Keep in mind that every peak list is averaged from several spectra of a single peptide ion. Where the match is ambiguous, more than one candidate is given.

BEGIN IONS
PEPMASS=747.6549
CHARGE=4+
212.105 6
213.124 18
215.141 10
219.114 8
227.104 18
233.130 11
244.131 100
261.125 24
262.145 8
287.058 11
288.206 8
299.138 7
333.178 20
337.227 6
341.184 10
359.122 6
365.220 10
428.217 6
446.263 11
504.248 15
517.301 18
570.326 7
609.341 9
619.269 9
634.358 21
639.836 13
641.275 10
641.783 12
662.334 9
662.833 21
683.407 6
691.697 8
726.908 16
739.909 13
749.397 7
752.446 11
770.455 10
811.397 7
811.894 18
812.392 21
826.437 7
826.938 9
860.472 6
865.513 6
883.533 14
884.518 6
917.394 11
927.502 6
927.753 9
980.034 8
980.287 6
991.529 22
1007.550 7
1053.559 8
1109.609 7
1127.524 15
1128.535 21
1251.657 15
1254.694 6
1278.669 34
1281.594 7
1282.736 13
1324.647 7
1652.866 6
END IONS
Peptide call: KAADIALSLPELNPYIPDDFSLIKSEK
Certainty: 90%
Lower-ranked matches: -
Modified residues: none
Molecular formula: C137H219N31O43
Intensity explained: 15%
Backbone bonds with an ion: 7 of 26
Protein's organism: Escherichia coli
Residues whose order the peaks leave open: K1-A6, P10-E11, L12-N13, P14-I16, P17-K27
Fragment ions:
- y11, 1278.669
- y11^2+, 639.836
- y14^2+, 826.437
- b6, 570.326
- b7, 683.407
- b8, 770.455
- b9, 883.533
- b11, 1109.609
- b8-H2O, 752.446
- b9-H2O, 865.513
- y14^2+ iso1, 826.938

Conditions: Taxonomy: Escherichia coli. The fragments were produced by HCD.